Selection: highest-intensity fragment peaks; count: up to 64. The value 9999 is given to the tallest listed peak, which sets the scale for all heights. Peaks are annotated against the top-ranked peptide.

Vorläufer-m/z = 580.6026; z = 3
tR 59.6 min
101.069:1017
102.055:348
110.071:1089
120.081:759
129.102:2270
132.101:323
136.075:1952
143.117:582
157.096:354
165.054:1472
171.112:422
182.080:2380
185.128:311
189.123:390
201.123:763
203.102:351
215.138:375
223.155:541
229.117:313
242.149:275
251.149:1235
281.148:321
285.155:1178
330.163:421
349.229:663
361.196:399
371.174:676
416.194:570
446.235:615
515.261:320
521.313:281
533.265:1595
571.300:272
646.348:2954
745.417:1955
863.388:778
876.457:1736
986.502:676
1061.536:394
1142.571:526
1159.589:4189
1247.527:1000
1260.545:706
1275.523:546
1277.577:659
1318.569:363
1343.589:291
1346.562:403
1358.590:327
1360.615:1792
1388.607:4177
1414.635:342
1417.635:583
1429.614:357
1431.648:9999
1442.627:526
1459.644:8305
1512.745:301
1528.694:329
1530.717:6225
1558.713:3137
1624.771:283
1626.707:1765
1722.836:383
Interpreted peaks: 101.069 Imm-Q, 102.055 Imm-E, 136.075 Imm-Y, 143.117 a2, 171.112 b2, 182.080 y1, 281.148 y2, 1260.545 b11, 1360.615 a12, 1388.607 b12, 1431.648 a13, 1442.627 b13-17, 1459.644 b13, 1530.717 a14, 1558.713 b14, 1626.707 y14
Best hit: IGGSERC[+57.0215]PRC[+57.0215]SQAVY
Match confidence: 90%
Mods: carbamidomethylation on C7 and carbamidomethylation on C10
Formula: C70H114N24O24S2
Monoisotopic mass: 1738.7879 Da
Source protein: Cysteine and glycine-rich protein 1 (Csrp1, P97315)
Residues: 113-127
Taxon: Mus musculus
Order not fixed by the main ion series: G3-S11

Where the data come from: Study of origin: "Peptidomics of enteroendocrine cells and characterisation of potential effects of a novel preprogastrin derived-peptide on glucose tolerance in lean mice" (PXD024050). Taxonomy: Mus musculus. Peptidomics of mouse enteroendocrine cells (FACS-purified NeuroD1/YFP-positive cells), gastrointestinal tissue and primary intestinal culture supernatants to identify novel gut-derived peptides. Designs include regional comparison along the gut, basal versus forskolin/IBMX/glucose-stimulated secretion, and lean versus high fat diet-fed mice. Selected candidate peptides were then tested in vivo for effects on glucose tolerance. Digestion: none; peptides measured without protease treatment. Spectrometer: Q Exactive.